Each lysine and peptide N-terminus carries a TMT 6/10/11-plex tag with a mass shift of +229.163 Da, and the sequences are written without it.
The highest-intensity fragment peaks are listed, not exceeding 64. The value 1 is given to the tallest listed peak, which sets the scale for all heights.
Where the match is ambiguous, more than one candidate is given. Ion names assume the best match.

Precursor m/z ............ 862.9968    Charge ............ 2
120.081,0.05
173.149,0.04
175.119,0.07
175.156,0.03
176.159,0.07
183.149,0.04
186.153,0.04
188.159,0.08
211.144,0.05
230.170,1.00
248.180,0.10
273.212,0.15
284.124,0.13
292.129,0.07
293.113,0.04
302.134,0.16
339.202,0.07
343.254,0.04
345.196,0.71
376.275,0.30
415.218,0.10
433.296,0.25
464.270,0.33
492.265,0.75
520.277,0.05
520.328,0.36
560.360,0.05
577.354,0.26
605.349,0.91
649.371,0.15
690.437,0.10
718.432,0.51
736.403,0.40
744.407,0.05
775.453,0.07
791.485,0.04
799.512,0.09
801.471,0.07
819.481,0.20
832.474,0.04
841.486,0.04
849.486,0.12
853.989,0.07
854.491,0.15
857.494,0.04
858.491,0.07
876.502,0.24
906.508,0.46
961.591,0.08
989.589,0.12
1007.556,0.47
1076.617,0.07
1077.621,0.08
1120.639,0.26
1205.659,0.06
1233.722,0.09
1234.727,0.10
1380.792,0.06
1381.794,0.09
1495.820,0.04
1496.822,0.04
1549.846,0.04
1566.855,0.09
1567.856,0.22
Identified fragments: 376.28 = y1 +K, 433.30 = y2 +G, 520.33 = y3 +S, 649.37 = y4 +E, 736.40 = y5 +S, 849.49 = y6 +L, 906.51 = y7 +G, 1007.56 = y8 +T, 1120.64 = y9 +L, 1233.72 = y10 +L, 1380.79 = y11 +F, 345.20 = b1 +D, 492.27 = b2 +F, 605.35 = b3 +L, 718.43 = b4 +L, 819.48 = b5 +T, 876.50 = b6 +G, 989.59 = b7 +L, 1076.62 = b8 +S, 1205.66 = b9 +E, 801.47 = b5-H2O, 858.49 = b6-H2O, 464.27 = a2, 577.35 = a3, 690.44 = a4, 791.49 = a5, 961.59 = a7, 853.99 = prec-H2O²⁺, 120.08 = Imm-F, 230.17 = whole tag, 854.49 = prec-H2O²⁺ M+1, 1077.62 = b8 M+1, 1234.73 = y10 M+1, 1381.79 = y11 M+1
Peptide matches:
  DFLLTGLSESGK | secure, 99%
Mods: only the fixed ones
Elemental formula: C72[13C]8H131N15[15N]2O24
Calculated monoisotopic mass: 1723.9762 Da
Backbone bonds with an ion: 11 of 11
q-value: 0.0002
Precursor neutral mass: 1723.979 Da
Order not fixed by the main ion series: none

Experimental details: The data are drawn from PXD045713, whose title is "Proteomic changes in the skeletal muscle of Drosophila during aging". The sample is from Drosophila melanogaster. Sample details: run type: fraction series; strain: w1118; material: thorax (skeletal muscle), male; mixed conditions: age 1 week and 8 weeks; fraction: 1. Enzyme: trypsin. Fragment spectra were generated by HCD and measured on Orbitrap Fusion.